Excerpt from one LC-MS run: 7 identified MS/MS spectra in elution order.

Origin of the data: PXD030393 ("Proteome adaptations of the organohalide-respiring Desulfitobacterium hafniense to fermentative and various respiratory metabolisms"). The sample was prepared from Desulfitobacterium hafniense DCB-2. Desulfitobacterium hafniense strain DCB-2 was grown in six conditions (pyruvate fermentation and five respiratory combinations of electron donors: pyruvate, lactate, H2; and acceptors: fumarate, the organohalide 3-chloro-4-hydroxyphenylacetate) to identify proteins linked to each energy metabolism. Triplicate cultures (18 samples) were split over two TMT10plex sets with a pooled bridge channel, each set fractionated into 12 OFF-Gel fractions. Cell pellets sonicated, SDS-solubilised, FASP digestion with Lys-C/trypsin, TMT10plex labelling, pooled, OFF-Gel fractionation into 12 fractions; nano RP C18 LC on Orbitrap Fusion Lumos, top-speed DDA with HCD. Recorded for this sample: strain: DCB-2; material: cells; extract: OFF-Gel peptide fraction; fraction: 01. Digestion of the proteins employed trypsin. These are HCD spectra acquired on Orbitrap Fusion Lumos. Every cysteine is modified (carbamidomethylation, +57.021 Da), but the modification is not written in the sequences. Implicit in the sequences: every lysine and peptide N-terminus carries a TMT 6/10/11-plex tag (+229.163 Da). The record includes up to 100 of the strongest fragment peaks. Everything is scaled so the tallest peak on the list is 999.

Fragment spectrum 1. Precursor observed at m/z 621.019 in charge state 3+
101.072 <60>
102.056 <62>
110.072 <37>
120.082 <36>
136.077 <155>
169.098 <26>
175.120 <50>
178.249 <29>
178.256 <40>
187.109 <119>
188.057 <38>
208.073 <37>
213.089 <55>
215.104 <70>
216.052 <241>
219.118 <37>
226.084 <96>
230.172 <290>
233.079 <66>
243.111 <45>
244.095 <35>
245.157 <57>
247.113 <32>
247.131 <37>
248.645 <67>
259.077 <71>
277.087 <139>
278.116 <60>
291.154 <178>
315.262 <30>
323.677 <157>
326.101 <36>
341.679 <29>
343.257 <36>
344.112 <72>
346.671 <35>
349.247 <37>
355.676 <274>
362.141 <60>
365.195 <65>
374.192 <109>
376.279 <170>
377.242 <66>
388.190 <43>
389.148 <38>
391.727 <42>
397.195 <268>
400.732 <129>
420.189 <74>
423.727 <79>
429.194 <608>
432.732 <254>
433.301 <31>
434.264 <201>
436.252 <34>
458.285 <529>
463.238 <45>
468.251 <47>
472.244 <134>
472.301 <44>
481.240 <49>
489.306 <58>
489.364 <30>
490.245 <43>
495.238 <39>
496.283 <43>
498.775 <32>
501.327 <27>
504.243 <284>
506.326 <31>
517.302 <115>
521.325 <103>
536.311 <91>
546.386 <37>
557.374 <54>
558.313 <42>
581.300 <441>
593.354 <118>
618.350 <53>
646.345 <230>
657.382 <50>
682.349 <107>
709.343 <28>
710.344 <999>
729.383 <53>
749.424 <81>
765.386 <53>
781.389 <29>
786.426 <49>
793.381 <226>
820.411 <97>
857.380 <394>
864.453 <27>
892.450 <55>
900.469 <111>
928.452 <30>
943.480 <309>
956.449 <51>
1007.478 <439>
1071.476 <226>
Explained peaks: 376.279 -> y(1) | 536.311 -> y(2) | 749.424 -> y(5) | 472.301 -> b(2) | 657.382 -> b(4) | 786.426 -> b(5) | 900.469 -> b(6) | 618.350 -> y(3)-NH3 | 501.327 -> a(3) | 101.072 -> immonium Q | 102.056 -> immonium E | 230.172 -> cleaved tag
Candidates, best first:
- ELGQENVLGGVCK 90%
Formula: C74[13C]8H139N19[15N]2O25S
Matched intensity: 10%
Protein's organism: Desulfitobacterium hafniense

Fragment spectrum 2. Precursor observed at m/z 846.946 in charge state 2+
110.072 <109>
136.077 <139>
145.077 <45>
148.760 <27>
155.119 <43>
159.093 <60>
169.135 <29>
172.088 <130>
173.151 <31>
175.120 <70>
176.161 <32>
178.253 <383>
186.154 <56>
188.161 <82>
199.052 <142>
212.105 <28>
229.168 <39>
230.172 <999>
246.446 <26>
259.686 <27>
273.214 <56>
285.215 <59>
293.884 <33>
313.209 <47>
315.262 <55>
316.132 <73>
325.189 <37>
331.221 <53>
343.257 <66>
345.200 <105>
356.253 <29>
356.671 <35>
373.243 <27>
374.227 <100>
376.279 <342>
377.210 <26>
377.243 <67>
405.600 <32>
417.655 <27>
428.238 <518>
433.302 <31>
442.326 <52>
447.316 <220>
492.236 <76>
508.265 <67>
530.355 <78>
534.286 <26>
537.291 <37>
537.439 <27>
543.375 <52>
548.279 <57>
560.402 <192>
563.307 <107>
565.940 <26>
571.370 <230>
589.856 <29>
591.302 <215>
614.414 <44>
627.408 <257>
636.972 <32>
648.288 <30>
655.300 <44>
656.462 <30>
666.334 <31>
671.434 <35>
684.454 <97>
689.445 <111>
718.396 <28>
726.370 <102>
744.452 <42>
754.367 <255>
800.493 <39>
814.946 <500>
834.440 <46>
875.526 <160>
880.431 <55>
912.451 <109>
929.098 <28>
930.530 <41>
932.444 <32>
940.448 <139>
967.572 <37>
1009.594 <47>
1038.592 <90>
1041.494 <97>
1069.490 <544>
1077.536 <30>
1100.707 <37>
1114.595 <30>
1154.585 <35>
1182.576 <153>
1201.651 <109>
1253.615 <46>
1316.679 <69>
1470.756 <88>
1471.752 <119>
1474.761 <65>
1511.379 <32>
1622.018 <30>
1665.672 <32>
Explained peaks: 376.279 -> y(1) | 447.316 -> y(2) | 560.402 -> y(3) | 689.445 -> y(4) | 875.526 -> y(5) | 1038.592 -> y(6) | 1201.651 -> y(7) | 1316.679 -> y(8) | 377.210 -> b(1) | 492.236 -> b(2) | 655.300 -> b(3) | 543.375 -> y(3)-NH3 | 671.434 -> y(4)-H2O | 428.238 -> b(2)-CH4SO | 591.302 -> b(3)-CH4SO | 754.367 -> b(4)-CH4SO | 940.448 -> b(5)-CH4SO | 1069.490 -> b(6)-CH4SO | 1182.576 -> b(7)-CH4SO | 1253.615 -> b(8)-CH4SO | 814.946 -> p-CH4SO++ | 136.077 -> immonium Y | 159.093 -> immonium W | 230.172 -> cleaved tag
Candidates, best first:
- M[Oxidation]DYYWEIAK 99%
Formula: C74[13C]8H119N13[15N]2O21S
Matched intensity: 52%
Protein's organism: Desulfitobacterium hafniense

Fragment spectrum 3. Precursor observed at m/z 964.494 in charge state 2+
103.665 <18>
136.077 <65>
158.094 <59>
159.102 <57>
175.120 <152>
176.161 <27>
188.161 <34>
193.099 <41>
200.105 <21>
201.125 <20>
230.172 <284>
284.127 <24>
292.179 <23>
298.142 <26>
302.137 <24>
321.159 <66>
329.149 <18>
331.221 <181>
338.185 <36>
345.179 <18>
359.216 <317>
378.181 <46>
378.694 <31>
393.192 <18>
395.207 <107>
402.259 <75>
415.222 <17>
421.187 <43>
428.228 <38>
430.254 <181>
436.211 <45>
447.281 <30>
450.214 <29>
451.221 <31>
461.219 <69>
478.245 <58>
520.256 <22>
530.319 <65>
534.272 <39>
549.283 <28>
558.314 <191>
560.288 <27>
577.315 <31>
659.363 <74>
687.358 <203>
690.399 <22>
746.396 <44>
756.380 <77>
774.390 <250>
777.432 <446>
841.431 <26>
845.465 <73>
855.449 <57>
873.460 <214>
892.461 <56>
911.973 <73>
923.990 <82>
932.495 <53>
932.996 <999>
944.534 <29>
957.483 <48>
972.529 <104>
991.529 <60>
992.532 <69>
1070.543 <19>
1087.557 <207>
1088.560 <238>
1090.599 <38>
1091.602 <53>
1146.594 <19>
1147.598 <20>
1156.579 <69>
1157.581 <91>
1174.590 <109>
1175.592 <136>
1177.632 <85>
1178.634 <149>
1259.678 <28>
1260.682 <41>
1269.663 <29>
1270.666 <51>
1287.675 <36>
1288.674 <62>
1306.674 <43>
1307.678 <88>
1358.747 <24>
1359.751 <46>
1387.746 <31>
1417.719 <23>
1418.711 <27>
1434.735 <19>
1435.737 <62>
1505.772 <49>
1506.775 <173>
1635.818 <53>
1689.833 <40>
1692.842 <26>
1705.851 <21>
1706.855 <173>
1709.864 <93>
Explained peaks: 175.120 -> y(1) | 338.185 -> y(2) | 395.207 -> y(3) | 841.431 -> y(7) | 359.216 -> b(1) | 430.254 -> b(2) | 558.314 -> b(3) | 687.358 -> b(4) | 774.390 -> b(5) | 873.460 -> b(6) | 972.529 -> b(7) | 1087.557 -> b(8) | 1174.590 -> b(9) | 1287.675 -> b(10) | 158.094 -> y(1)-NH3 | 321.159 -> y(2)-NH3 | 378.181 -> y(3)-NH3 | 478.245 -> y(4)-CH4SO | 577.315 -> y(5)-CH4SO | 690.399 -> y(6)-CH4SO | 777.432 -> y(7)-CH4SO | 892.461 -> y(8)-CH4SO | 991.529 -> y(9)-CH4SO | 1090.599 -> y(10)-CH4SO | 1177.632 -> y(11)-CH4SO | 1306.674 -> y(12)-CH4SO | 1434.735 -> y(13)-CH4SO | 1505.772 -> y(14)-CH4SO | 756.380 -> b(5)-H2O | 855.449 -> b(6)-H2O | 1156.579 -> b(9)-H2O | 1269.663 -> b(10)-H2O | 331.221 -> a(1) | 402.259 -> a(2) | 530.319 -> a(3) | 659.363 -> a(4) | 746.396 -> a(5) | 845.465 -> a(6) | 944.534 -> a(7) | 1146.594 -> a(9) | 1259.678 -> a(10) | 932.495 -> p-CH4SO++ | 284.127 -> int(VDS-H2O) | 302.137 -> int(VDS) | 329.149 -> int(AQE) | 415.222 -> int(ESVV) | 136.077 -> immonium Y | 230.172 -> cleaved tag | 992.532 -> y(9)-CH4SO iso1 | 1088.560 -> b(8) iso1 | 1147.598 -> a(9) iso1 | 1157.581 -> b(9)-H2O iso1 | 1175.592 -> b(9) iso1 | 1260.682 -> a(10) iso1
Candidates, best first:
- EAQESVVDSIVM[Oxidation]GYR 99%
Formula: C79[13C]4H135N20[15N]O29S
Matched intensity: 62%
Protein's organism: Desulfitobacterium hafniense

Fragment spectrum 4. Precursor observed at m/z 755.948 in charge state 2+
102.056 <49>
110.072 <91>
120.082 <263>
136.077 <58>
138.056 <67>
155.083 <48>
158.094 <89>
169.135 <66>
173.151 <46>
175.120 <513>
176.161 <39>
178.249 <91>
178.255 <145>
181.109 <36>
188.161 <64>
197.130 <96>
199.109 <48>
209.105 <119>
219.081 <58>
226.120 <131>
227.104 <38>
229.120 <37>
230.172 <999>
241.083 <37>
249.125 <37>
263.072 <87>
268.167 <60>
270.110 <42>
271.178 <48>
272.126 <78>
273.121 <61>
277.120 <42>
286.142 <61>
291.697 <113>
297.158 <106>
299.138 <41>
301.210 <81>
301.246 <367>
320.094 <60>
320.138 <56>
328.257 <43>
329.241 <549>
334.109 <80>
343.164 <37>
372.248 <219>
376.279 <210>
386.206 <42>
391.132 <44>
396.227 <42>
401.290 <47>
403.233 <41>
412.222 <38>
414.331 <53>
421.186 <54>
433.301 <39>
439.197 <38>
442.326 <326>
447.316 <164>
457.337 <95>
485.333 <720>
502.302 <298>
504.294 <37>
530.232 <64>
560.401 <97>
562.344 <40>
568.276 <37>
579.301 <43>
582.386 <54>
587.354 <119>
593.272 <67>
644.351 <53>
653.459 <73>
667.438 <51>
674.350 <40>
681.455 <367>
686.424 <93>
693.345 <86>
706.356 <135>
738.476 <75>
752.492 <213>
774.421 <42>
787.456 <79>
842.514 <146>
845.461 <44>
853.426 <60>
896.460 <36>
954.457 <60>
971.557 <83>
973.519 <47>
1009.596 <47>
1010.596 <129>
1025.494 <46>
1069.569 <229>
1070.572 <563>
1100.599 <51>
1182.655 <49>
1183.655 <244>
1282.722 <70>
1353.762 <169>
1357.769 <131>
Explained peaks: 175.120 -> y(1) | 403.233 -> y(3) | 502.302 -> y(4) | 674.350 -> y(6) | 1069.569 -> y(10) | 1182.655 -> y(11) | 329.241 -> b(1) | 442.326 -> b(2) | 667.438 -> b(4) | 738.476 -> b(5) | 1009.596 -> b(8) | 158.094 -> y(1)-NH3 | 273.121 -> y(2)-NH3 | 386.206 -> y(3)-NH3 | 301.246 -> a(1) | 414.331 -> a(2) | 272.126 -> int(VGD) | 297.158 -> int(PQA) | 343.164 -> int(AVGD) | 396.227 -> int(PQAV) | 568.276 -> int(PQAVGD) | 230.172 -> cleaved tag
Candidates, best first:
- VLPQAVGDVLDR 99%
Formula: C64[13C]4H116N17[15N]O20
Matched intensity: 35%
Protein's organism: Desulfitobacterium hafniense

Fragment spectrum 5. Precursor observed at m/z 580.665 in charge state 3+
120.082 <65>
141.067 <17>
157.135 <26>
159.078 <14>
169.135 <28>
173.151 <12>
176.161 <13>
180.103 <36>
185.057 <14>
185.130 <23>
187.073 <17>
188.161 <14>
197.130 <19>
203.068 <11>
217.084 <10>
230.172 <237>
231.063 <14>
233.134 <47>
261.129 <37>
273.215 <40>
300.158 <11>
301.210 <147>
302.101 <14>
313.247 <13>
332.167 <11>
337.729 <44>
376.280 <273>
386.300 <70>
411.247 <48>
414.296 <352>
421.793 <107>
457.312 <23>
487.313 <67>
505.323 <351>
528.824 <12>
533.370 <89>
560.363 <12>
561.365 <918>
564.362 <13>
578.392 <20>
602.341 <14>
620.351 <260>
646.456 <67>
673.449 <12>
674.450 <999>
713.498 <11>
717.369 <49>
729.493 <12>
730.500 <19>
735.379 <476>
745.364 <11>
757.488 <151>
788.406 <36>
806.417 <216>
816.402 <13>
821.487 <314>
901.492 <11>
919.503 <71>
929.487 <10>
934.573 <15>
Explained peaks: 376.280 -> y(1) | 505.323 -> y(2) | 620.351 -> y(3) | 735.379 -> y(4) | 806.417 -> y(5) | 919.503 -> y(6) | 301.210 -> b(1) | 414.296 -> b(2) | 561.365 -> b(3) | 674.450 -> b(4) | 821.487 -> b(5) | 934.573 -> b(6) | 487.313 -> y(2)-H2O | 602.341 -> y(3)-H2O | 717.369 -> y(4)-H2O | 788.406 -> y(5)-H2O | 901.492 -> y(6)-H2O | 757.488 -> b(5)-CH4SO | 273.215 -> a(1) | 386.300 -> a(2) | 533.370 -> a(3) | 646.456 -> a(4) | 157.135 -> int(LA-CO) | 159.078 -> int(AD-CO) | 185.130 -> int(LA) | 187.073 -> int(AD) | 203.068 -> int(DD-CO) | 231.063 -> int(DD) | 233.134 -> int(LM[Oxidation]-CO) | 261.129 -> int(LM[Oxidation]) | 300.158 -> int(LAD) | 302.101 -> int(ADD) | 332.167 -> int(M[Oxidation]LA) | 120.082 -> immonium F | 230.172 -> cleaved tag
Candidates, best first:
- AIFLM[Oxidation]LADDEK 99%
Formula: C73[13C]8H132N14[15N]2O23S
Matched intensity: 91%
Protein's organism: Desulfitobacterium hafniense

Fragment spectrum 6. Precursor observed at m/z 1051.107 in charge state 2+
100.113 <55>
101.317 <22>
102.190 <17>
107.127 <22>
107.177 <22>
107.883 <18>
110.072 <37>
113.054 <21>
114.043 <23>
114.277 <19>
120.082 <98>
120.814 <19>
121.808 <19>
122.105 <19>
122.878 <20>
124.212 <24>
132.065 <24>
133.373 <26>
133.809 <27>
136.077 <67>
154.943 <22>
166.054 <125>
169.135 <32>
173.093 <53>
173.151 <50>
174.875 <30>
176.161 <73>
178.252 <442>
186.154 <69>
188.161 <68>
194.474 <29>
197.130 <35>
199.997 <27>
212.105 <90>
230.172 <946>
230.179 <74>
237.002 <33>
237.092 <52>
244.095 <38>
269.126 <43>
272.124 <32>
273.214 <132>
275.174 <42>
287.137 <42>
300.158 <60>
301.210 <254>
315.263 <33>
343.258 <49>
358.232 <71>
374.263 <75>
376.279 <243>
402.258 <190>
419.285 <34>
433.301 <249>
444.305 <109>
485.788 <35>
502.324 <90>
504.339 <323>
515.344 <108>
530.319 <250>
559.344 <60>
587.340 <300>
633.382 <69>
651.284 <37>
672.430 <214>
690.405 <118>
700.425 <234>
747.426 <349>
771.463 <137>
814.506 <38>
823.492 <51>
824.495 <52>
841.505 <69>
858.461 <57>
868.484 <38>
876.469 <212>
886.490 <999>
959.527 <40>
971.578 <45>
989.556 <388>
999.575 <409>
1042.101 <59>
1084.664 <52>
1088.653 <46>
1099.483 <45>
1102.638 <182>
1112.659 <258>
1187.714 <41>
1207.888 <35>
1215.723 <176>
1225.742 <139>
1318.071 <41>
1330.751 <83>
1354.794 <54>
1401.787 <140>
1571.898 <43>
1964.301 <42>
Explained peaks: 376.279 -> y(1) | 433.301 -> y(2) | 504.339 -> y(3) | 633.382 -> y(4) | 690.405 -> y(5) | 747.426 -> y(6) | 876.469 -> y(7) | 989.556 -> y(8) | 1102.638 -> y(9) | 1215.723 -> y(10) | 1330.751 -> y(11) | 1401.787 -> y(12) | 1571.898 -> y(14) | 301.210 -> b(1) | 402.258 -> b(2) | 530.319 -> b(3) | 587.340 -> b(4) | 700.425 -> b(5) | 771.463 -> b(6) | 886.490 -> b(7) | 999.575 -> b(8) | 1112.659 -> b(9) | 1225.742 -> b(10) | 1354.794 -> b(11) | 858.461 -> y(7)-H2O | 868.484 -> b(7)-H2O | 273.214 -> a(1) | 374.263 -> a(2) | 502.324 -> a(3) | 559.344 -> a(4) | 672.430 -> a(5) | 971.578 -> a(8) | 1084.664 -> a(9) | 1042.101 -> p-H2O++ | 244.095 -> int(EGG) | 269.126 -> int(TQG-H2O) | 287.137 -> int(TQG) | 300.158 -> int(LAD) | 230.172 -> cleaved tag
Candidates, best first:
- ATQGLADLILEGGEAGK 99%
Formula: C86[13C]8H159N21[15N]2O30
Matched intensity: 72%
Protein's organism: Desulfitobacterium hafniense

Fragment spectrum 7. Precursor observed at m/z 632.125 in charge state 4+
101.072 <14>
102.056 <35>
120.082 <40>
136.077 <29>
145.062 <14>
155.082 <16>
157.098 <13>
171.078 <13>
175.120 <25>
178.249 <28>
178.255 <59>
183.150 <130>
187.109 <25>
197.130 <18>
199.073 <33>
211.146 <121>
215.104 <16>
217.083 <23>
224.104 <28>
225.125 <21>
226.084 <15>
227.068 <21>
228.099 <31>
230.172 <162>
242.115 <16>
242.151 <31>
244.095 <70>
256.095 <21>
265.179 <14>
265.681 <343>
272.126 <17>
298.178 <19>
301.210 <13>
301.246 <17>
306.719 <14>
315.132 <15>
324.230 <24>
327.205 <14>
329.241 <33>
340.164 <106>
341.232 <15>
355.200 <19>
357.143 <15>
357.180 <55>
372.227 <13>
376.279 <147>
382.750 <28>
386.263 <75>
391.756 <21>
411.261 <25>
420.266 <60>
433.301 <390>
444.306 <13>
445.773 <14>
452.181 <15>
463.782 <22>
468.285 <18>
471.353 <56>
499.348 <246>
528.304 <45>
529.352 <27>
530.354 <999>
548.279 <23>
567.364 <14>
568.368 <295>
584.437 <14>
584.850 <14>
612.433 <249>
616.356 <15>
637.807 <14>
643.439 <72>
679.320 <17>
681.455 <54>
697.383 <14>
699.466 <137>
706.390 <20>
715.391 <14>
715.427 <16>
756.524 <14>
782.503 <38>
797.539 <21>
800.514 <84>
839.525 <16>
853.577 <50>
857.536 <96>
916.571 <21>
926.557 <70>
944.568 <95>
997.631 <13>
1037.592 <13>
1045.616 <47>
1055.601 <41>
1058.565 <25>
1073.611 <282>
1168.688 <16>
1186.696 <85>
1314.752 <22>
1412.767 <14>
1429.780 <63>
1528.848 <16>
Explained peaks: 376.279 -> y(1) | 433.301 -> y(2) | 530.354 -> y(3) | 265.681 -> y(3)++ | 643.439 -> y(4) | 756.524 -> y(5) | 853.577 -> y(6) | 997.631 -> y(8) | 329.241 -> b(1) | 386.263 -> b(2) | 499.348 -> b(3) | 612.433 -> b(4) | 699.466 -> b(5) | 800.514 -> b(6) | 857.536 -> b(7) | 944.568 -> b(8) | 1073.611 -> b(9) | 1186.696 -> b(10) | 1314.752 -> b(11) | 1429.780 -> b(12) | 1528.848 -> b(13) | 681.455 -> b(5)-H2O | 782.503 -> b(6)-H2O | 839.525 -> b(7)-H2O | 926.557 -> b(8)-H2O | 1055.601 -> b(9)-H2O | 1168.688 -> b(10)-H2O | 1412.767 -> b(12)-NH3 | 301.246 -> a(1) | 471.353 -> a(3) | 584.437 -> a(4) | 916.571 -> a(8) | 1045.616 -> a(9) | 145.062 -> int(GS) | 155.082 -> int(PG) | 157.098 -> int(VG) | 183.150 -> int(PL-CO) | 187.109 -> int(DV-CO) | 199.073 -> int(SE-H2O) | 211.146 -> int(PL) | 215.104 -> int(DV) | 217.083 -> int(SE) | 224.104 -> int(GSP-H2O) | 242.115 -> int(GSP) | 242.151 -> int(LQ) | 244.095 -> int(QD) | 272.126 -> int(DVG) | 298.178 -> int(SPL) | 324.230 -> int(PLL) | 355.200 -> int(GSPL) | 357.180 -> int(LQD) | 411.261 -> int(SPLL) | 101.072 -> immonium Q | 102.056 -> immonium E | 230.172 -> cleaved tag
Candidates, best first:
- VGILSTGSELQDVGSPLLPGK 99%
Formula: C107[13C]8H195N25[15N]2O35
Matched intensity: 79%
Protein's organism: Desulfitobacterium hafniense